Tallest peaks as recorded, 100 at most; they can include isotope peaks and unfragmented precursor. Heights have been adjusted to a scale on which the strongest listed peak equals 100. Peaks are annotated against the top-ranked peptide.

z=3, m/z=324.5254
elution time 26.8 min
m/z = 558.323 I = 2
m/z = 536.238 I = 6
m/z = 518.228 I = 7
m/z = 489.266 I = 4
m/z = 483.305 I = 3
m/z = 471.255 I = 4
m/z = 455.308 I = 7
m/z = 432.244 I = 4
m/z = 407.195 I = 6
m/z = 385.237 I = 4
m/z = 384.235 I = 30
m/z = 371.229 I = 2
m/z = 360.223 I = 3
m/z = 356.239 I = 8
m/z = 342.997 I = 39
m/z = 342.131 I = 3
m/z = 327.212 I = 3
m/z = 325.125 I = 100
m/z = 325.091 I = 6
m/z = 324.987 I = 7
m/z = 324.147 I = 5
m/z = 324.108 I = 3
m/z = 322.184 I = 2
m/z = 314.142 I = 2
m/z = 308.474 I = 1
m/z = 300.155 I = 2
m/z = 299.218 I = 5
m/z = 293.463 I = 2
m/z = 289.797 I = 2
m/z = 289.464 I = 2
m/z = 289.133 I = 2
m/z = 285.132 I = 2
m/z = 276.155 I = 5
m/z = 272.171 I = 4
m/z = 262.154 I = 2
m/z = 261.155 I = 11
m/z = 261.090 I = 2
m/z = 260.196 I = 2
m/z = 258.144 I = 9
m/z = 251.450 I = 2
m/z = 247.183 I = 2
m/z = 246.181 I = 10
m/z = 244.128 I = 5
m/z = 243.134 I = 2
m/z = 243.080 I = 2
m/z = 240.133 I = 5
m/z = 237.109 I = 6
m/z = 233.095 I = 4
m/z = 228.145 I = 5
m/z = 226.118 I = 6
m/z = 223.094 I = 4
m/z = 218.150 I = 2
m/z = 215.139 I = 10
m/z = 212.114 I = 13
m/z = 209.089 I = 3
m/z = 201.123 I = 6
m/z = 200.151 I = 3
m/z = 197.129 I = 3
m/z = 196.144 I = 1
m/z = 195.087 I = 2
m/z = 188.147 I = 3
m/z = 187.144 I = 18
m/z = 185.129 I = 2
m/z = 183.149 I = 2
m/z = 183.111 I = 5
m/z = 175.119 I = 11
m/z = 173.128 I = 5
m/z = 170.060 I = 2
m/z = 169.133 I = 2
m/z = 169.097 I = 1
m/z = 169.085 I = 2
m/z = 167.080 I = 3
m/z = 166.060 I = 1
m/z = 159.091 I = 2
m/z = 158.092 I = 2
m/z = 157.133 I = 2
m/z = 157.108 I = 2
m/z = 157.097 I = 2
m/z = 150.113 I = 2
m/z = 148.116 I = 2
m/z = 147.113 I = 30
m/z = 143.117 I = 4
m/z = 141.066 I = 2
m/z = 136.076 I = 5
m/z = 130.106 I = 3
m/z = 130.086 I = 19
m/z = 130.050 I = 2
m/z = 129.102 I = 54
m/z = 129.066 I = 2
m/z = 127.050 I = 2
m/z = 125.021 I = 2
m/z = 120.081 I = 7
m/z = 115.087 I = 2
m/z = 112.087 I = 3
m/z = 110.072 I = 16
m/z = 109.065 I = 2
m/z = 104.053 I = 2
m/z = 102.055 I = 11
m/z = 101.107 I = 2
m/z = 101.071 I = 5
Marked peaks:
- immonium K, 101.107
- immonium E, 102.055
- immonium R-NH3, 112.087
- y1-H2O, 129.102
- y1-NH3, 130.086
- y1-H2O isotope, 130.106
- y1, 147.113
- y1 isotope, 148.116
- a2, 200.151
- b2, 228.145
- y2-NH3, 244.128
- y2, 261.155
- a3, 299.218
- b3, 327.212
- a4, 356.239
- y3, 360.223
- b4, 384.235
- b4 isotope, 385.237
- a5, 455.308
- y4-H2O, 471.255
- b5, 483.305
- y4, 489.266
Sequence: RAVGVEVNK 99%
PTMs: none; Error: -1.7 ppm; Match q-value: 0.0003; Residues the ladder does not order: R1-A2

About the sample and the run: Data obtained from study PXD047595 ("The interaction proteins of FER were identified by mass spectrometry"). The sample was taken from Arabidopsis thaliana. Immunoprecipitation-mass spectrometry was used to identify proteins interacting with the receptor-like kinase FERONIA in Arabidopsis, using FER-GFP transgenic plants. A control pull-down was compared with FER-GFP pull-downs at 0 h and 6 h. Conditions of this sample: genotype: FER-GFP transgenic; treatment: FER-GFP pull-down. Cleavage enzyme: trypsin. Precursors were fragmented using HCD; instrument: Q Exactive Plus.